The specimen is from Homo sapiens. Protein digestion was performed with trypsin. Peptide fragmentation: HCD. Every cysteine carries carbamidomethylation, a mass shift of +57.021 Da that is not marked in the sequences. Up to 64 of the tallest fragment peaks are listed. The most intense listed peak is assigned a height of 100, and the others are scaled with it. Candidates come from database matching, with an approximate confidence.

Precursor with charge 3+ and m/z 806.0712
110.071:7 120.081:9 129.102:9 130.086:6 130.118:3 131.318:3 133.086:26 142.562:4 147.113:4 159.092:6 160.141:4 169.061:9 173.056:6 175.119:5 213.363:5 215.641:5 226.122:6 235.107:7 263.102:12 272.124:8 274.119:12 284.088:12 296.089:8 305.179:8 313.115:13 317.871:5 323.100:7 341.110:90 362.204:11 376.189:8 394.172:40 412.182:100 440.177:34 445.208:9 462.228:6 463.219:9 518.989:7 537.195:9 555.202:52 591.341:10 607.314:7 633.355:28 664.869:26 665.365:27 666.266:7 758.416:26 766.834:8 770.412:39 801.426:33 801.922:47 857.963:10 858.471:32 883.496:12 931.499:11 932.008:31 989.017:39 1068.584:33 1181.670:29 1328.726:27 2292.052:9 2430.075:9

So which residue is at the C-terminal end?
K, that is, lysine.

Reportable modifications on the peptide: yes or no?
Yes, it has cyclisation to pyroglutamate on the N-terminus.

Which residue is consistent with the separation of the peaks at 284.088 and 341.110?
That is a gap of 57.022, so it matches glycine (G) (residue mass 57.021).

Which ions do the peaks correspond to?
ion	m/z
y1 +K	147.113
y3 +GT	305.179
y4 +G	362.204
y7 +SAL	633.355
y8 +H	770.412
y9 +L	883.496
y11 +NA	1068.584
y12 +L	1181.670
y12++	591.341
y13 +F	1328.726
y13++	664.869
y15++ +SW	801.426
y16++ +L	857.963
y17++ +F	931.499
y18++ +D	989.017
b2 +(-17.03)-QG	169.061
b3 +D	284.088
b4 +G	341.110
b5 +V	440.177
b6 +D	555.202
y1-H2O	129.102
y1-NH3	130.086
b4-H2O	323.100
b6-H2O	537.195
a4	313.115
a5	412.182
internal GD	173.056
internal DF-CO	235.107
internal DF	263.102
internal DGV	272.124
internal SW	274.119
internal DFL	376.189
internal DFLS	463.219
immonium H	110.071
immonium F	120.081
immonium W	159.092
y13++ 13C	665.365
y15++ 13C	801.922

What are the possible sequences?
(-17.03)-QGDGVDFLSWFLNALHSALGGTK (secure)